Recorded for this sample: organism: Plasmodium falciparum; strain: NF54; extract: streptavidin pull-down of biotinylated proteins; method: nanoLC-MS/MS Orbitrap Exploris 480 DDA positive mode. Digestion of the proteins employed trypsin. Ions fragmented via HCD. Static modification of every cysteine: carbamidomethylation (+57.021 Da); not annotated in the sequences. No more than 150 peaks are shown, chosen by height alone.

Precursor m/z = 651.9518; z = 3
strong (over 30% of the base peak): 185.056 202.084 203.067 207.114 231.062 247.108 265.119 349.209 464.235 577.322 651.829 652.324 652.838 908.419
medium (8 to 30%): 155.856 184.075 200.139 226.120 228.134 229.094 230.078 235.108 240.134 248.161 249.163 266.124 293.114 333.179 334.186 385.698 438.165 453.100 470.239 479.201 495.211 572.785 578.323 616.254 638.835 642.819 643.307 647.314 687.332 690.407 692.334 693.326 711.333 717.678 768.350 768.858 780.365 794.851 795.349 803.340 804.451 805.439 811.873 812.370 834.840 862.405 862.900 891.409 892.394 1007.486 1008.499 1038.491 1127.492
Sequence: DDTSNYNHVQYFHGEK
Probability: 99%
Formula: C85H116N24O30
Calculated mass: 1952.8289 Da
What each peak is:
| m/z | ion |
|---|---|
| 231.06 | b2 |
| 908.42 | y7 |
| 203.07 | a2 |
| 812.37 | y13^2 iso1 |
| 711.33 | y11^2 |
| 768.35 | y12^2 |
| 891.41 | y7-17 |
| 780.37 | y6 |
| 811.87 | y13^2 |
| 1007.49 | y8 |
| 333.18 | y3 |
| 470.24 | y4 |
| 862.41 | y14^2 |
| 862.90 | y14^2 iso1 |
| 572.79 | y9^2 |
| 768.86 | y12^2 iso1 |
Looks chimeric with: EYYADDKNTNDKNNDNIIDTTK (4+, m/z 651.80): y2 248.16, b2 293.11, y3 349.21, y4 464.24, y5 577.32, y6 690.41, y7 804.45